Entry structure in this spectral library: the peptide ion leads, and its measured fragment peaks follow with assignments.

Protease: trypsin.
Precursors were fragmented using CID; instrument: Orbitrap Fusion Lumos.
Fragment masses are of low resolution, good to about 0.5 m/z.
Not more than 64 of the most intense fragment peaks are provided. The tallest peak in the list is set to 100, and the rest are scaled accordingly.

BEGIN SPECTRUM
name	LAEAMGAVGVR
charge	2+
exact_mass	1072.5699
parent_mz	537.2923
idx | Ion m/z | I | Annotation
1 | 558.14 | 100 | y6
2 | 516.07 | 56 | b5
3 | 331.23 | 54 | y3
4 | 689.19 | 50 | y7
5 | 528.19 | 49 | p-H2O++
6 | 760.21 | 39 | y8
7 | 889.33 | 36 | y9
8 | 430.18 | 36 | y4
9 | 743.13 | 35 | b8
10 | 519.12 | 32 | 
11 | 385.10 | 26 | b4
12 | 796.94 | 22 | 
13 | 644.07 | 20 | b7
14 | 520.06 | 20 | 
15 | 445.17 | 19 | y9++
16 | 314.19 | 19 | b3
17 | 501.15 | 19 | y5
18 | 899.16 | 18 | b10
19 | 508.99 | 16 | 
20 | 185.11 | 14 | b2
21 | 809.18 | 13 | 
22 | 800.08 | 12 | b9
23 | 440.12 | 12 | 
24 | 274.19 | 11 | y2
25 | 835.22 | 11 | 
26 | 310.12 | 10 | 
27 | 831.26 | 10 | 
28 | 277.24 | 10 | 
29 | 572.93 | 9 | b6
30 | 960.29 | 9 | y10
31 | 927.32 | 9 | 
32 | 442.03 | 8 | 
33 | 560.15 | 8 | 
34 | 272.03 | 7 | 
35 | 352.13 | 7 | 
36 | 738.15 | 6 | 
37 | 861.14 | 6 | 
38 | 488.10 | 6 | a5
39 | 691.86 | 6 | 
40 | 696.09 | 6 | 
41 | 480.90 | 6 | 
42 | 796.05 | 6 | 
43 | 424.14 | 6 | 
44 | 249.10 | 5 | 
45 | 496.19 | 5 | 
46 | 426.93 | 5 | 
47 | 497.96 | 5 | b5-H2O
48 | 468.42 | 5 | 
49 | 175.14 | 5 | y1
50 | 812.94 | 5 | 
51 | 237.21 | 5 | 
52 | 795.11 | 5 | 
53 | 242.94 | 5 | 
54 | 497.03 | 4 | 
55 | 715.15 | 4 | 
56 | 436.18 | 4 | 
57 | 260.97 | 4 | 
58 | 502.01 | 4 | y5 isotope
59 | 408.99 | 4 | 
60 | 737.25 | 4 | 
61 | 725.06 | 4 | b8-H2O
62 | 390.13 | 4 | 
63 | 513.38 | 4 | 
64 | 265.10 | 4 | 
END SPECTRUM
Probability correct: 99%

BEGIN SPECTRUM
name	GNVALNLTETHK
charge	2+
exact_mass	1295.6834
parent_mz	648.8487
idx | Ion m/z | I | Annotation
1 | 842.27 | 100 | y7
2 | 1026.41 | 67 | y9
3 | 955.35 | 63 | y8
4 | 513.93 | 53 | y9++ or y4
5 | 615.20 | 45 | y5
6 | 639.71 | 44 | p-H2O++
7 | 642.63 | 38 | 
8 | 636.94 | 32 | 
9 | 631.26 | 32 | 
10 | 563.13 | 30 | y10++
11 | 728.15 | 26 | y6
12 | 630.43 | 25 | 
13 | 1058.38 | 19 | 
14 | 621.59 | 18 | 
15 | 455.00 | 18 | b5
16 | 438.14 | 17 | b5-NH3
17 | 271.13 | 16 | b3
18 | 640.40 | 16 | 
19 | 385.09 | 16 | y3
20 | 325.09 | 15 | b4-NH3
21 | 410.05 | 15 | 
22 | 342.25 | 15 | 
23 | 766.13 | 15 | 
24 | 665.13 | 14 | b7-NH3
25 | 1150.38 | 14 | b11
26 | 880.18 | 14 | 
27 | 239.10 | 12 | 
28 | 552.09 | 12 | b6-NH3
29 | 895.22 | 11 | b9-NH3
30 | 825.06 | 11 | 
31 | 297.15 | 11 | 
32 | 625.35 | 10 | 
33 | 626.65 | 10 | 
34 | 577.49 | 9 | 
35 | 710.11 | 9 | 
36 | 620.11 | 9 | y11++
37 | 702.37 | 9 | 
38 | 588.94 | 9 | 
39 | 851.15 | 9 | 
40 | 824.18 | 8 | 
41 | 427.11 | 8 | a5
42 | 567.42 | 8 | 
43 | 569.09 | 8 | b6
44 | 536.43 | 8 | 
45 | 765.10 | 8 | 
46 | 879.23 | 8 | 
47 | 754.11 | 7 | 
48 | 481.14 | 7 | 
49 | 851.89 | 7 | 
50 | 545.29 | 7 | 
51 | 636.10 | 7 | 
52 | 515.06 | 7 | 
53 | 760.37 | 6 | 
54 | 524.41 | 6 | 
55 | 314.12 | 6 | a4
56 | 590.04 | 6 | 
57 | 808.88 | 6 | 
58 | 614.57 | 6 | 
59 | 622.45 | 6 | 
60 | 937.34 | 6 | y8-H2O
61 | 243.09 | 6 | a3
62 | 540.97 | 6 | 
63 | 534.81 | 6 | 
64 | 938.38 | 6 | 
END SPECTRUM
Probability correct: 99%

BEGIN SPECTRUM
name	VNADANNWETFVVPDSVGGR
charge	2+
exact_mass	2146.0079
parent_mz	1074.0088
idx | Ion m/z | I | Annotation
1 | 687.13 | 100 | y7
2 | 1460.60 | 47 | b13
3 | 786.22 | 45 | y8
4 | 1361.44 | 19 | b12
5 | 1443.52 | 18 | b13-NH3
6 | 1262.53 | 12 | y12
7 | 885.18 | 12 | b8
8 | 1344.45 | 12 | b12-NH3
9 | 475.16 | 11 | y5
10 | 1032.39 | 10 | y10
11 | 1133.48 | 7 | y11
12 | 1442.50 | 6 | b13-H2O
13 | 1245.43 | 6 | 
14 | 1327.42 | 6 | 
15 | 1426.54 | 5 | 
16 | 1343.51 | 4 | b12-H2O
17 | 1448.63 | 4 | y13
18 | 1227.29 | 3 | 
19 | 868.27 | 3 | b8-NH3
20 | 1562.64 | 3 | y14
21 | 1858.65 | 3 | b17
22 | 688.20 | 3 | y7 isotope
23 | 1014.26 | 3 | b9
24 | 1326.38 | 3 | 
25 | 1115.35 | 3 | b10
26 | 1244.20 | 3 | 
27 | 1425.49 | 3 | 
28 | 997.01 | 3 | 
29 | 1362.20 | 2 | 
30 | 1309.03 | 2 | 
31 | 1098.08 | 2 | 
32 | 967.08 | 2 | 
33 | 1064.97 | 2 | 
34 | 590.04 | 2 | 
35 | 1415.41 | 2 | 
36 | 997.82 | 2 | 
37 | 1036.87 | 2 | 
38 | 1345.33 | 2 | b12-NH3 isotope
39 | 1233.62 | 2 | 
40 | 801.57 | 2 | 
41 | 803.01 | 2 | 
42 | 1232.46 | 2 | 
43 | 669.18 | 2 | 
44 | 1118.91 | 2 | 
45 | 1408.52 | 2 | 
46 | 787.23 | 1 | y8 isotope
47 | 1228.24 | 1 | 
48 | 1055.83 | 1 | 
49 | 1009.29 | 1 | 
50 | 1038.10 | 1 | 
51 | 699.05 | 1 | 
52 | 1246.79 | 1 | 
53 | 874.04 | 1 | 
54 | 1027.59 | 1 | 
55 | 1432.32 | 1 | 
56 | 1097.21 | 1 | 
57 | 1210.70 | 1 | 
58 | 1002.21 | 1 | 
59 | 1120.26 | 1 | 
60 | 958.58 | 1 | 
61 | 1240.28 | 1 | 
62 | 1444.54 | 1 | b13-NH3 isotope
63 | 1328.70 | 1 | 
64 | 1188.70 | 1 | 
END SPECTRUM
Probability correct: 99%

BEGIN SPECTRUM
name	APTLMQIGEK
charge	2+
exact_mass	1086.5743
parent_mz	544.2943
idx | Ion m/z | I | Annotation
1 | 508.64 | 100 | y9++
2 | 705.01 | 98 | 
3 | 535.31 | 94 | p-H2O++
4 | 451.15 | 85 | 
5 | 919.34 | 72 | y8
6 | 732.13 | 52 | 
7 | 818.27 | 49 | y7
8 | 526.55 | 48 | 
9 | 480.02 | 46 | 
10 | 689.20 | 44 | 
11 | 941.34 | 32 | b9
12 | 574.20 | 31 | y5
13 | 706.44 | 28 | 
14 | 845.28 | 27 | 
15 | 383.12 | 23 | b4
16 | 739.13 | 19 | 
17 | 328.27 | 18 | 
18 | 382.10 | 17 | 
19 | 356.07 | 17 | 
20 | 349.20 | 16 | 
21 | 688.15 | 16 | y6-NH3
22 | 514.22 | 15 | b5
23 | 755.21 | 14 | b7
24 | 811.26 | 14 | 
25 | 333.02 | 14 | y3
26 | 460.14 | 14 | y8++
27 | 500.66 | 13 | 
28 | 538.34 | 13 | 
29 | 399.10 | 13 | 
30 | 534.61 | 13 | 
31 | 746.16 | 12 | 
32 | 462.10 | 12 | 
33 | 446.16 | 12 | y4
34 | 365.15 | 10 | b4-H2O
35 | 270.08 | 10 | b3
36 | 626.14 | 9 | 
37 | 924.15 | 9 | 
38 | 444.99 | 9 | 
39 | 625.07 | 9 | b6-NH3
40 | 576.13 | 8 | 
41 | 243.11 | 8 | 
42 | 187.01 | 8 | 
43 | 714.78 | 8 | 
44 | 959.12 | 8 | 
45 | 355.01 | 8 | a4
46 | 442.39 | 7 | 
47 | 677.83 | 7 | 
48 | 558.16 | 7 | 
49 | 496.17 | 7 | b5-H2O
50 | 463.05 | 7 | 
51 | 812.27 | 7 | b8
52 | 512.24 | 6 | 
53 | 438.03 | 6 | 
54 | 455.65 | 6 | 
55 | 513.10 | 6 | 
56 | 537.60 | 6 | 
57 | 974.17 | 6 | 
58 | 575.09 | 6 | y5 isotope
59 | 294.15 | 6 | 
60 | 495.23 | 6 | 
61 | 840.39 | 6 | 
62 | 837.35 | 6 | 
63 | 788.18 | 6 | 
64 | 444.02 | 6 | 
END SPECTRUM
Probability correct: 99%

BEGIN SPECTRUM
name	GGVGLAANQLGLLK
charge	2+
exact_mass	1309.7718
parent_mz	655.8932
idx | Ion m/z | I | Annotation
1 | 927.35 | 100 | y9
2 | 856.34 | 90 | y8
3 | 646.78 | 53 | p-H2O++
4 | 430.14 | 42 | y4
5 | 785.29 | 34 | y7
6 | 1164.61 | 33 | b13
7 | 455.10 | 33 | b6
8 | 638.09 | 32 | 
9 | 824.34 | 31 | 
10 | 598.60 | 30 | y12++
11 | 711.18 | 26 | 
12 | 356.18 | 25 | 
13 | 709.15 | 23 | 
14 | 822.28 | 20 | 
15 | 821.21 | 20 | 
16 | 508.11 | 19 | b7-H2O
17 | 881.19 | 18 | b10
18 | 1051.48 | 18 | b12
19 | 864.10 | 18 | 
20 | 594.23 | 18 | 
21 | 549.18 | 17 | y11++
22 | 526.07 | 17 | b7
23 | 384.05 | 17 | b5
24 | 427.15 | 16 | a6
25 | 823.23 | 16 | 
26 | 555.57 | 15 | 
27 | 437.13 | 15 | b6-H2O
28 | 947.31 | 15 | 
29 | 710.12 | 15 | 
30 | 543.26 | 14 | y5
31 | 595.21 | 14 | 
32 | 819.92 | 14 | 
33 | 573.24 | 14 | 
34 | 707.19 | 14 | 
35 | 777.36 | 14 | 
36 | 584.16 | 14 | 
37 | 708.13 | 13 | 
38 | 471.12 | 13 | 
39 | 596.09 | 13 | 
40 | 581.96 | 12 | 
41 | 768.22 | 12 | b9
42 | 469.07 | 11 | 
43 | 1147.46 | 11 | b13-NH3
44 | 643.86 | 11 | 
45 | 623.14 | 11 | b8-NH3
46 | 671.18 | 11 | y6
47 | 474.17 | 10 | 
48 | 801.95 | 10 | 
49 | 585.18 | 10 | 
50 | 1036.29 | 10 | 
51 | 260.13 | 10 | y2
52 | 583.03 | 10 | 
53 | 881.99 | 9 | 
54 | 938.50 | 9 | 
55 | 373.14 | 9 | y3
56 | 628.23 | 9 | 
57 | 611.00 | 8 | 
58 | 632.92 | 8 | 
59 | 590.84 | 8 | 
60 | 603.66 | 8 | 
61 | 515.88 | 8 | 
62 | 639.41 | 8 | 
63 | 870.18 | 8 | 
64 | 554.83 | 8 | 
END SPECTRUM
Probability correct: 99%

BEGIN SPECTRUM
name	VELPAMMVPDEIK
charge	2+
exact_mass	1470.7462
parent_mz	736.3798
idx | Ion m/z | I | Annotation
1 | 1130.50 | 100 | y10
2 | 565.57 | 74 | y10++
3 | 622.14 | 62 | y11++
4 | 601.12 | 44 | y5
5 | 871.16 | 32 | b8
6 | 831.11 | 22 | y7
7 | 700.16 | 22 | y6
8 | 342.22 | 17 | 
9 | 772.15 | 16 | b7
10 | 641.09 | 13 | b6
11 | 229.14 | 12 | b2
12 | 962.23 | 10 | y8
13 | 1243.67 | 8 | y11
14 | 718.15 | 8 | 
15 | 719.23 | 5 | 
16 | 726.89 | 5 | 
17 | 566.32 | 4 | 
18 | 727.54 | 4 | 
19 | 1033.30 | 4 | y9
20 | 1129.84 | 4 | 
21 | 510.16 | 4 | b5
22 | 1131.83 | 4 | 
23 | 1325.53 | 3 | b12
24 | 958.02 | 3 | 
25 | 990.35 | 3 | 
26 | 758.02 | 2 | 
27 | 612.81 | 2 | 
28 | 872.54 | 2 | 
29 | 916.11 | 2 | 
30 | 621.01 | 2 | 
31 | 848.18 | 2 | 
32 | 909.26 | 2 | 
33 | 602.17 | 2 | y5 isotope
34 | 606.66 | 2 | 
35 | 1212.89 | 2 | 
36 | 623.23 | 2 | 
37 | 481.93 | 2 | 
38 | 1132.91 | 2 | 
39 | 656.82 | 2 | 
40 | 529.89 | 2 | 
41 | 1212.19 | 2 | 
42 | 708.09 | 2 | 
43 | 721.35 | 2 | 
44 | 754.12 | 2 | 
45 | 655.22 | 2 | 
46 | 686.70 | 2 | 
47 | 713.85 | 2 | 
48 | 691.41 | 2 | 
49 | 642.97 | 2 | 
50 | 702.10 | 2 | 
51 | 958.65 | 2 | 
52 | 568.56 | 2 | 
53 | 981.90 | 1 | 
54 | 692.37 | 1 | 
55 | 943.39 | 1 | 
56 | 564.18 | 1 | 
57 | 774.16 | 1 | 
58 | 904.51 | 1 | 
59 | 854.28 | 1 | 
60 | 1001.74 | 1 | 
61 | 796.30 | 1 | 
62 | 635.94 | 1 | 
63 | 843.91 | 1 | 
64 | 991.26 | 1 | 
END SPECTRUM
Probability correct: 99%